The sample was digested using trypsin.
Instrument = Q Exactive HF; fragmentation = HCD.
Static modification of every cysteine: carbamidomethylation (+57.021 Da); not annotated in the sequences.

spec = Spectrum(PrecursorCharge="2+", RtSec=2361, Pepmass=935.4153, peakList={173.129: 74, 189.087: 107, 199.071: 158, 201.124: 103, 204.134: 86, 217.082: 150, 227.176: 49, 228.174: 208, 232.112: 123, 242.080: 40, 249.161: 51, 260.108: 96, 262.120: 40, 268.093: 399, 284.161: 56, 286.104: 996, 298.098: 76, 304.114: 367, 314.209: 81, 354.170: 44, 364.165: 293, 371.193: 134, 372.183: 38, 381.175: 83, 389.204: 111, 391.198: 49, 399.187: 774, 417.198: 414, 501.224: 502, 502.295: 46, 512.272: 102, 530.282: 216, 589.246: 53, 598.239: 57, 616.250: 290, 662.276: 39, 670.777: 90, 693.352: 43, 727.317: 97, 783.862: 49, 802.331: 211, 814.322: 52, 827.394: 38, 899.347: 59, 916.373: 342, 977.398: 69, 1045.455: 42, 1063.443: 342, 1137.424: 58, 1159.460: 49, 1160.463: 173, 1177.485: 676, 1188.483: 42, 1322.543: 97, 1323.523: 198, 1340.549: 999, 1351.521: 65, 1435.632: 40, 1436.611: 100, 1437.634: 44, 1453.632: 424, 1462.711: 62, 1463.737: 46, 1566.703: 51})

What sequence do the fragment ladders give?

Charge 2+ and m/z 935.4153 put the neutral mass of the precursor at 1868.816 Da.

Beginning at water plus a proton (19.018), read the y ions from the C-terminus:
y2 204.134: +185.116 = tentatively G + K, order unknown
y3 364.165: +160.031 = C(+57.02)
y4 501.224: +137.059 = H
y5 616.250: +115.026 = D
y6 802.331: +186.081 = W
y7 916.373: +114.042 = N
y8 1063.443: +147.070 = F
y9 1177.485: +114.042 = N
y10 1340.549: +163.064 = Y
y11 1453.632: +113.083 = L/I
y12 1566.703: +113.071 = L/I
Spacing between the final y ion and MH+: 303.12 = tentatively M(+15.99) + R, order unknown

b series | from N-terminus | start H+ (1.007):
b2 217.082: +216.075 = tentatively D + T, or E + S, order unknown
b3 304.114: +87.032 = S
b4 417.198: +113.084 = L/I
b5 530.282: +113.084 = L/I
b6 693.352: +163.070 = Y

Result: <216.075>SLLYNFNWDHC<185.116>, incomplete where a mass is shown. Each L may be isoleucine.

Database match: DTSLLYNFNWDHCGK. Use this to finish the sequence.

The gap of 216.075 is DT, calculated 216.075.
The gap of 185.116 is GK, calculated 185.116.
The peptide's calculated mass is 1868.815 Da.

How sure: 0.99
Fragment assignments:
173.129 int. SL-CO
189.087 a2
199.071 b2-H2O
201.124 int. SL
204.134 y2
217.082 b2
227.176 int. LL
262.120 int. NF
286.104 b3-H2O
298.098 int. HC
304.114 b3
314.209 int. SLL
364.165 y3
389.204 a4
391.198 int. LYN
399.187 b4-H2O
417.198 b4
501.224 y4
512.272 b5-H2O
530.282 b5
589.246 y9++
598.239 y5-H2O
616.250 y5
670.777 y10++
693.352 b6
727.317 y11++
783.862 y12++
802.331 y6
899.347 y7-NH3
916.373 y7
1063.443 y8
1160.463 y9-NH3
1177.485 y9
1322.543 y10-H2O
1323.523 y10-NH3
1340.549 y10
1435.632 y11-H2O
1436.611 y11-NH3
1453.632 y11
1566.703 y12